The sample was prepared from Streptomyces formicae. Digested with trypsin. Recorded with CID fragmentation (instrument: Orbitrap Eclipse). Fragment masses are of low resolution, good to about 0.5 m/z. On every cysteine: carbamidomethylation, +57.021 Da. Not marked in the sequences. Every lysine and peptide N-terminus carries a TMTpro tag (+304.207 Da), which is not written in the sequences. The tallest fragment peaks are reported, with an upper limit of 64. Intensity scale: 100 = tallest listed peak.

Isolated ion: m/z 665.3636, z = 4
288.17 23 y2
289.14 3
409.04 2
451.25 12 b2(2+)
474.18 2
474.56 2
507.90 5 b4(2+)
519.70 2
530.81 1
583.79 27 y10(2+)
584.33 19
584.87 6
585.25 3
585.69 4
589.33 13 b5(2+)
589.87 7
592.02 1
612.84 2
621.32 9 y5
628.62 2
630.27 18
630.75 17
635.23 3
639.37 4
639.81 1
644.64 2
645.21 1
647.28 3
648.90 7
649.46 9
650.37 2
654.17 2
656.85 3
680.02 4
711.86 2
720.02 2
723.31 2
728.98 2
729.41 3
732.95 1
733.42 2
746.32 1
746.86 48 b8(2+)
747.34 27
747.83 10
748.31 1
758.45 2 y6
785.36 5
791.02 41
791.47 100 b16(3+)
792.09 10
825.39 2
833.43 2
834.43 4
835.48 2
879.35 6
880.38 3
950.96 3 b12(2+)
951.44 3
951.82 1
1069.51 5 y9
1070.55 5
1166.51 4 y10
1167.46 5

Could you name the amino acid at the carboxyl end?
R (arginine).

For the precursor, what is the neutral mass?
Multiplying (m/z − 1.00728) by 4 gives a neutral mass of 2657.425 Da.

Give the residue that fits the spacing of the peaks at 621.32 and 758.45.
Subtraction gives 137.13, which matches the residue mass of histidine (H) (137.06).

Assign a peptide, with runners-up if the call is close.
#1 YKGGYFPAPPVDHFADLR (confidence 0.99)

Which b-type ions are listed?
b2, b4, b5, b8, b12 and b16.